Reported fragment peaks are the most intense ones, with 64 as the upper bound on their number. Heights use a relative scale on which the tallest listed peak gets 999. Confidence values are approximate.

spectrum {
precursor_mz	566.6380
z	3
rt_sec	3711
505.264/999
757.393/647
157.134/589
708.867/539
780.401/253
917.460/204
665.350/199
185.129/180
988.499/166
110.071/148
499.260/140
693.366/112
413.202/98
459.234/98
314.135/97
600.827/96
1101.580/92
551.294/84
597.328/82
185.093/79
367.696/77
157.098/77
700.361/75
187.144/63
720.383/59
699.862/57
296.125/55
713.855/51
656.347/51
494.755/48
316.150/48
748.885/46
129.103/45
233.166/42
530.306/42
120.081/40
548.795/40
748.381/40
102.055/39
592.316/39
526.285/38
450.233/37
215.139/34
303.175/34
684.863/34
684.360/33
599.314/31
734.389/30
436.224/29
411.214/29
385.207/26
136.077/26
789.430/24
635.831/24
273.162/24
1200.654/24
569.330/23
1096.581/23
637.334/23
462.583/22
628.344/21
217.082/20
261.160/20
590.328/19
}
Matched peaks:
- y2 +RQ, 303.18
- y4 +NL, 530.31
- y5 +Y, 693.37
- y6 +S, 780.40
- y7 +H, 917.46
- y7 2+, 459.23
- y8 +A, 988.50
- y8 2+, 494.76
- y9 +L, 1101.58
- y9 2+, 551.29
- y10 +V, 1200.65
- y10 2+, 600.83
- y11 2+ +E, 665.35
- y12 2+ +S, 708.87
- y13 2+ +P, 757.39
- y13 3+, 505.26
- b2 +AI, 185.13
- b6, 597.33
- y7-H2O 2+, 450.23
- y10-NH3 2+, 592.32
- y11-H2O 2+, 656.35
- y12-H2O 2+, 699.86
- y13-H2O 2+, 748.38
- y13-NH3 2+, 748.89
- a2, 157.13
- a6, 569.33
- internal-PS-CO, 157.10
- internal-PS, 185.09
- internal-SE, 217.08
- internal-PSE-H2O, 296.13
- internal-PSE, 314.14
- internal-SEV, 316.15
- internal-PSEV, 413.20
- internal-PSEVL, 526.29
- immonium E, 102.06
- immonium H, 110.07
- immonium Y, 136.08
- y12-H2O 2+ isotope, 700.36
Possible identities:
1. AIPSEVLAHSYNLRQ [0.99]
Elemental formula: C75H120N22O23 | Monoisotopic mass: 1696.8897 Da | Error: +1.5 ppm | Bonds covered: 11 of 14 | Measured neutral mass: 1696.892 Da | Specificity: one end was not made by the enzyme | Residues the ladder does not order: A1-I2, N12-L13, R14-Q15

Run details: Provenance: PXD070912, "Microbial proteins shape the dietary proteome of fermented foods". Protein cleavage by trypsin. Spectra were recorded on Orbitrap Exploris 480 using HCD fragmentation.